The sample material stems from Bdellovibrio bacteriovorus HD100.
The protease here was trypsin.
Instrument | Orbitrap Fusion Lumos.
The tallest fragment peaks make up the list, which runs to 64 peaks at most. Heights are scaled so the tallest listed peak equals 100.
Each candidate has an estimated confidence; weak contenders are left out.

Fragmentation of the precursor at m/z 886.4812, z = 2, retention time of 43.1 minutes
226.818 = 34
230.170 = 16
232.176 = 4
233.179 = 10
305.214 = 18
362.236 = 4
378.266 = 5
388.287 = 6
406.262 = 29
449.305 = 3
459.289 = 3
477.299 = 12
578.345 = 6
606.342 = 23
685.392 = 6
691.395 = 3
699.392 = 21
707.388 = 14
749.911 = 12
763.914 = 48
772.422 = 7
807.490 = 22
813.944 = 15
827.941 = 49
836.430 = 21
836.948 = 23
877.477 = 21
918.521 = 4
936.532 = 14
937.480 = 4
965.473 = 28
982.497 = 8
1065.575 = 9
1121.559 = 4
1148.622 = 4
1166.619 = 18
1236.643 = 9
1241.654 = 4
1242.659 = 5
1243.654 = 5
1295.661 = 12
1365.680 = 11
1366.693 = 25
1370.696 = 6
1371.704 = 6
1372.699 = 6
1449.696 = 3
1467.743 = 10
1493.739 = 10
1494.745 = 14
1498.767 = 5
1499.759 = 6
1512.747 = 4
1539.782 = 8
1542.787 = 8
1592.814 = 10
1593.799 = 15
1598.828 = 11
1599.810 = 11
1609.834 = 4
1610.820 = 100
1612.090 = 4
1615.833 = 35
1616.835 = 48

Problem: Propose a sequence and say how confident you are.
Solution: [+304.2071]-TAETEEK[+304.2071]EQV [confident]

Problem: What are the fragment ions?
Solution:
mz,ion
807.490,y4
936.532,y5 +E
1065.575,y6 +E
1166.619,y7 +T
1295.661,y8 +E
1366.693,y9 +A
406.262,b1 +[+304.2071]-T
477.299,b2 +A
606.342,b3 +E
707.388,b4 +T
836.430,b5 +E
965.473,b6 +E
699.392,b7++ +K[+304.2071]
763.914,b8++ +E
827.941,b9++ +Q
918.521,y5-H2O
459.289,b2-H2O
378.266,a1
449.305,a2
578.345,a3
937.480,a6
877.477,prec-H2O++
691.395,EEK[+304.2071] internal
305.214,tag ion